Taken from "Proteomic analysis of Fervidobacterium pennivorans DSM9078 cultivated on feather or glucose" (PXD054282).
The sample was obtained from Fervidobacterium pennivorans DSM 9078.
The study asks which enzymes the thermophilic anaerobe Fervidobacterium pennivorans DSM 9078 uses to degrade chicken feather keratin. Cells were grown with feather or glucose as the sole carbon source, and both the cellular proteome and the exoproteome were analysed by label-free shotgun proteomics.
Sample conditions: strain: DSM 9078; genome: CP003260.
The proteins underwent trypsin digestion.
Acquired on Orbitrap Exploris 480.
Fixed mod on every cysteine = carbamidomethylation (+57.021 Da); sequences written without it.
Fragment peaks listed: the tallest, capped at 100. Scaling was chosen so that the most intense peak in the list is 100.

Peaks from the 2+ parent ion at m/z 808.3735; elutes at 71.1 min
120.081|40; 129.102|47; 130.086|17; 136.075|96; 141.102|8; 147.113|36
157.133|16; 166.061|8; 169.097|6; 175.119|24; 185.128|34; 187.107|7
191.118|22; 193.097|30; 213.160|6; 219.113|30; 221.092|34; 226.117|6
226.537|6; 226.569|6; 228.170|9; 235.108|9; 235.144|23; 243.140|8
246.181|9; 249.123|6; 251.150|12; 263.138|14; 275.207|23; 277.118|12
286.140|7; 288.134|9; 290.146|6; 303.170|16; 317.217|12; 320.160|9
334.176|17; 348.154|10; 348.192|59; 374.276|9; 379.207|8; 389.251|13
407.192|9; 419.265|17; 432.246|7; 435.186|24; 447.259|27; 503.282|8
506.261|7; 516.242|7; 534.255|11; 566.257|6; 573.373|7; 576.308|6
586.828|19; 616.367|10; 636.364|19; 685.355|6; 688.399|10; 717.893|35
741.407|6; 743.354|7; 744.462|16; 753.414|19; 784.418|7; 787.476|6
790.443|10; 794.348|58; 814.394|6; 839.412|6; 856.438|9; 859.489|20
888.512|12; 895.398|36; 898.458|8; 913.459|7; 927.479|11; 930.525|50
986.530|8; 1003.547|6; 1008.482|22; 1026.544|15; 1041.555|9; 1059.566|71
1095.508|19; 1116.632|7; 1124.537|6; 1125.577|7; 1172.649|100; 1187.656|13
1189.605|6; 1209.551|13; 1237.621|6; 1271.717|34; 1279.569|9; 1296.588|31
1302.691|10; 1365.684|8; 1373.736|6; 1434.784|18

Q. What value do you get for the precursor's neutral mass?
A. First m/z − 1.00728, then × 2: 1614.732 Da.

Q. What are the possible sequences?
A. GYVSNSLTPMFEDR
Assignment confidence: 0.99

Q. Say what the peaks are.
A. immonium F = 120.081 | immonium Y = 136.075 | y1 = 175.119 | a2 = 193.097 | b2 = 221.092 | y2 = 290.146 | b3 = 320.160 | b4 = 407.192 | y4 = 566.257 | y6 = 794.348 | y7 = 895.398 | y8 = 1008.482 | y9 = 1095.508 | y10 = 1209.551 | y11-NH3 = 1279.569 | y11 = 1296.588

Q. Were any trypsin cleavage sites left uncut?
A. Count: 0.

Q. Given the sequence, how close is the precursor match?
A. The m/z calculates to 808.3747, so the error is -1.5 ppm.

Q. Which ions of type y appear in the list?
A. y1, y2, y4, y6, y7, y8, y9, y10 and y11.